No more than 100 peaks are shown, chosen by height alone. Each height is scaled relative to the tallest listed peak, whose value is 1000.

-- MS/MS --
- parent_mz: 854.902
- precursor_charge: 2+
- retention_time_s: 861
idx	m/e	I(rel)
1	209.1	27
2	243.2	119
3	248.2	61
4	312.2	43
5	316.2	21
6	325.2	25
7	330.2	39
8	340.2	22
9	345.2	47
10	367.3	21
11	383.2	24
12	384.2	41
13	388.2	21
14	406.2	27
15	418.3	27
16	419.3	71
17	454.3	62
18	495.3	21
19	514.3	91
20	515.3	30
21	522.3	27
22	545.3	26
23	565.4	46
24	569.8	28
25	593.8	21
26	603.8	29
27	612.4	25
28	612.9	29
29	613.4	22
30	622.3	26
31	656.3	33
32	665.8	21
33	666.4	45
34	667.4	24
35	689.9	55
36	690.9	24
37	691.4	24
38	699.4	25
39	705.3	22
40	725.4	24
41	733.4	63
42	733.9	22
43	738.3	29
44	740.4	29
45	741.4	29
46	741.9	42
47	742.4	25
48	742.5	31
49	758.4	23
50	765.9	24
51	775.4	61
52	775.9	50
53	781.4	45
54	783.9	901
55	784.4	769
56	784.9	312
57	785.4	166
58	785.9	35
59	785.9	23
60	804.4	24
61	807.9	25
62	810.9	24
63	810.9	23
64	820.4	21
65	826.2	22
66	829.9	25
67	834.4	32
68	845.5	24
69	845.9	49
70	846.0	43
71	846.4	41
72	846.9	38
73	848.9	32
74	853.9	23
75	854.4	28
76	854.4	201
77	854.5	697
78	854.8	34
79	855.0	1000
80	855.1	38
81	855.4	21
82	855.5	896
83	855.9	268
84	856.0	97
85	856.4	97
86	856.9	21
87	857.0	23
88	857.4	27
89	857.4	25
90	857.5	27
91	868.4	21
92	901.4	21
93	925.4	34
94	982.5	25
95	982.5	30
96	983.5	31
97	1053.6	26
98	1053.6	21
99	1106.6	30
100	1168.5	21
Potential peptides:
- AAPVDSDANSDTFGLTK, 99%
Modifications: none
Elemental formula: C72H113N19O29
Share of listed intensity explained: 16%
Bond coverage: 11 of 16
Source protein: Chromatin structure-remodeling complex protein RSC3 (RSC3, Q06639)
Residues: 857-873
Order not shown by the fragments: P3-D5, G14-L15, T16-K17
Labelled peaks:
248.2 → y2
418.3 → y4
454.3 → b5
565.4 → y5
656.3 → b7
666.4 → y6
667.4 → y6 isotope
781.4 → y7
783.9 → y15 2+
868.4 → y8
982.5 → y9
1053.6 → y10
1168.5 → y11

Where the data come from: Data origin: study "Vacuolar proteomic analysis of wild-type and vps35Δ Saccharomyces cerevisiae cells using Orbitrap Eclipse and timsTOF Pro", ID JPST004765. The specimen is from Saccharomyces cerevisiae. Vacuoles isolated from stationary-phase yeast cells; label-free LC-MS/MS acquired on Orbitrap Eclipse and timsTOF Pro for cross-validation. The protein sample was treated with trypsin for digestion. Fragments were measured at unit resolution, so match them within 0.5 m/z.